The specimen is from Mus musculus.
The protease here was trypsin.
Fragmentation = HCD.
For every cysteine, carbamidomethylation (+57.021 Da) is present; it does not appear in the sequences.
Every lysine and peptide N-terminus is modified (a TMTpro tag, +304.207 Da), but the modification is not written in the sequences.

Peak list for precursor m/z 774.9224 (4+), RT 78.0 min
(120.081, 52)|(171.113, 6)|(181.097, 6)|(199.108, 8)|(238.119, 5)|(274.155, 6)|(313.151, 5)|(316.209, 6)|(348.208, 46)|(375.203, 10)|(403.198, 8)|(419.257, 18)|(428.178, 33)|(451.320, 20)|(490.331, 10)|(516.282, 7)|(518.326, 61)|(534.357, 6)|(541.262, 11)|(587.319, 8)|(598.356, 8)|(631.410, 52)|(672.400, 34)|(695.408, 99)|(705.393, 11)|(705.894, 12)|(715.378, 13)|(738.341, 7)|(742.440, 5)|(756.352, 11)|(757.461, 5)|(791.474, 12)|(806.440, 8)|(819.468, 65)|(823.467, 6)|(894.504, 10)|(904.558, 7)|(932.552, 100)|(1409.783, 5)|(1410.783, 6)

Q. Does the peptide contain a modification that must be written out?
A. Yes. The peptide carries the following: oxidation on M22.

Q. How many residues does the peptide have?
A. The peptide has 23 residues.

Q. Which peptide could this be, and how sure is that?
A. {"NVPGFLPTNDLSQPTGFLAQPM[Oxidation]K": "99%"}

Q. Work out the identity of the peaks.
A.
b6: 932.552
y3: 695.408
b5: 819.468
b2: 518.326
immonium F: 120.081
y3-CH4SO: 631.410
y3²⁺: 348.208
b4: 672.400
int. PTND: 428.178
y1: 451.320
b1: 419.257
a5: 791.474
y10²⁺ isotope: 705.894
int. PTNDL: 541.262
y10²⁺: 705.393
a2: 490.331
y5: 894.504
int. PTGF: 403.198
y4-NH3: 806.440
int. PT: 199.108
int. PTGFLA: 587.319
y2: 598.356
a6: 904.558
int. PTGFL: 516.282
int. PT-H2O: 181.097
y2-CH4SO: 534.357
y4: 823.467
y3-CH4SO²⁺: 316.209
int. PT-CO: 171.113
y10 isotope: 1410.783
y10: 1409.783
int. PTN: 313.151

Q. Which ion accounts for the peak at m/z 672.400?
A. m/z 672.400 is b4: the first 4 residues (NVPG), charge 1+.

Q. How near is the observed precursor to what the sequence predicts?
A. The theoretical value, m/z 774.9225, yields a relative error of -0.2 ppm.

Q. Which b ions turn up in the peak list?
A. b1, b2, b4, b5 and b6.